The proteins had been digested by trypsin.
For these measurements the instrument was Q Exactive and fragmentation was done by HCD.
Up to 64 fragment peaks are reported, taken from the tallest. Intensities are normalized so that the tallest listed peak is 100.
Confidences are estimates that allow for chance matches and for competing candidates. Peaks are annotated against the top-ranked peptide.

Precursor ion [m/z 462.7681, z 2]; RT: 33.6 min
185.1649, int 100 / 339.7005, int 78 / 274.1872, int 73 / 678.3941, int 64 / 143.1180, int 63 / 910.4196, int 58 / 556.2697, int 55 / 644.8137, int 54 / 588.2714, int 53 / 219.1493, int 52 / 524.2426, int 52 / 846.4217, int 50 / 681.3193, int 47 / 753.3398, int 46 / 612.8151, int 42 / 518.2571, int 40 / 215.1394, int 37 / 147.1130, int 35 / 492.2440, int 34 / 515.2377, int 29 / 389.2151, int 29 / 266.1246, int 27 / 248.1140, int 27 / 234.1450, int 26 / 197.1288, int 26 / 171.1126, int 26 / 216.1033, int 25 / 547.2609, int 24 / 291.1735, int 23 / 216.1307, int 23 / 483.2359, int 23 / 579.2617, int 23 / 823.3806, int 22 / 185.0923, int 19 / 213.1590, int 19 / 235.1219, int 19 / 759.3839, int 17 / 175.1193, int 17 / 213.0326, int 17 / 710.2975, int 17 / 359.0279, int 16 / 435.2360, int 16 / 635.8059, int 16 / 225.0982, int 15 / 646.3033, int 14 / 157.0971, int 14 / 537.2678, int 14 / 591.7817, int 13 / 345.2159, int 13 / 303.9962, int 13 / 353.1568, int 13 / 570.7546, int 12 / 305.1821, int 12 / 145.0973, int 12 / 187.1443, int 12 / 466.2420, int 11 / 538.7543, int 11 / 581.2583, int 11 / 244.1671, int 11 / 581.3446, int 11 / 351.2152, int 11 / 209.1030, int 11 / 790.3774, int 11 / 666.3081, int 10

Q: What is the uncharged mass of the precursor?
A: 923.522 Da = 2 × (m/z − 1.00728).

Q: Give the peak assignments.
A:
mz,ion
147.1130,y1 +K
244.1671,y2 +P
345.2159,y3 +T
581.3446,y5 +HV
291.1735,y5^2
678.3941,y6 +P
339.7005,y6^2
219.1493,a2

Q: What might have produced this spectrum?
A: VFPHVTPK
Conf.: 95%